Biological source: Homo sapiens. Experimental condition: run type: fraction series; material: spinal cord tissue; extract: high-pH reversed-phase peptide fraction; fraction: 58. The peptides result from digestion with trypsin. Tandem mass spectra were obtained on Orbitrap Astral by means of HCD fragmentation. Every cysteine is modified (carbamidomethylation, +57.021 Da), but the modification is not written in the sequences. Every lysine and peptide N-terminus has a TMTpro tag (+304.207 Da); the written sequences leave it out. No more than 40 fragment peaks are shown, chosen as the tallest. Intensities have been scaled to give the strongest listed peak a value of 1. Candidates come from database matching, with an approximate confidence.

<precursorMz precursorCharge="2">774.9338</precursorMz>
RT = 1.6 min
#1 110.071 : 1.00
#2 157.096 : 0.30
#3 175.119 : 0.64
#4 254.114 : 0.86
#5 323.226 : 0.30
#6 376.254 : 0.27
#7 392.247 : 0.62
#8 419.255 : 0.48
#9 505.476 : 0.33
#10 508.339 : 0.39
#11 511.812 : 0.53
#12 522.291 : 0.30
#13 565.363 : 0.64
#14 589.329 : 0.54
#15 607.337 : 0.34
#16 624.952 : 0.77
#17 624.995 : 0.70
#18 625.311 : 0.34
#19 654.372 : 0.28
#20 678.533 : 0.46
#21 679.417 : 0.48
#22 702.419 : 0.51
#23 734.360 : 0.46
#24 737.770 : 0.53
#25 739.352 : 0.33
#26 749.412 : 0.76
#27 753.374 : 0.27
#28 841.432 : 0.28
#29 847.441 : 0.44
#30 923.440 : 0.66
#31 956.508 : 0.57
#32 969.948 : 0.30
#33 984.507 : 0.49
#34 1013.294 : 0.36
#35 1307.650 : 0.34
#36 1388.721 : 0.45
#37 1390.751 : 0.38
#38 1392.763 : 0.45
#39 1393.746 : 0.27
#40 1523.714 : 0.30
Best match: NGEELHGGK [0.99]
Modifications: only the fixed ones | Formula: C54[13C]14H111N15[15N]4O21 | Calculated mass: 1547.8553 Da | Precursor mass error: -1.5 ppm | Explained intensity: 27% | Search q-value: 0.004 | Species: Homo sapiens | Neutral mass: 1547.853 Da | Order taken from the database: G2-E4, G8-K9
Peak labels: 110.071 (imm(H)), 565.363 (y3), 956.508 (a6), 702.419 (y4), 984.507 (b6), 419.255 (b1), 734.360 (b4), 847.441 (b5), 508.339 (y2)